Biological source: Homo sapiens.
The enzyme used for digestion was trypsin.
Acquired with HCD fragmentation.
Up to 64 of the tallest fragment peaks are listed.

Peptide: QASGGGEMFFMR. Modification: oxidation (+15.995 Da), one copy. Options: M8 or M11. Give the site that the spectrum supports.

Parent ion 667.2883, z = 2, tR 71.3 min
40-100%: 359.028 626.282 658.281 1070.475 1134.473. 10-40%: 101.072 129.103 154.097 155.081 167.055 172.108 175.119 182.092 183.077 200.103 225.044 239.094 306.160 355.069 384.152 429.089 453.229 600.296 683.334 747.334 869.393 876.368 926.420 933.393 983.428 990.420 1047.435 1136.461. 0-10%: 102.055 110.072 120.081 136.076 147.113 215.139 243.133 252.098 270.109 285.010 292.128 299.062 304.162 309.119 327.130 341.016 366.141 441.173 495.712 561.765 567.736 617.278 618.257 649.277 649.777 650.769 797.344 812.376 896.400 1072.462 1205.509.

The site turns out to be M8: QASGGGEM[Oxidation]FFMR. Fits M8, not M11: y2 at 306.160, y3 at 453.229 and y4 at 600.296.

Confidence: 0.99
Peak labels: y1 = 175.119, y2 = 306.160, y3 = 453.229, y4 = 600.296, y5 = 747.334, y6 = 876.368, y7 = 933.393, y8 = 990.420, y8++ = 495.712, y9 = 1047.435, y10 = 1134.473, y10++ = 567.736, y11 = 1205.509, b2 = 200.103, y5-CH4SO = 683.334, y6-CH4SO = 812.376, y7-CH4SO = 869.393, y8-CH4SO = 926.420, y10-CH4SO = 1070.475, b2-H2O = 182.092, b2-NH3 = 183.077, b3-NH3 = 270.109, b4-NH3 = 327.130, b5-NH3 = 384.152, b6-NH3 = 441.173, a1 = 101.072, a2 = 172.108, parent-H2O++ = 658.281, immonium E = 102.055, immonium F = 120.081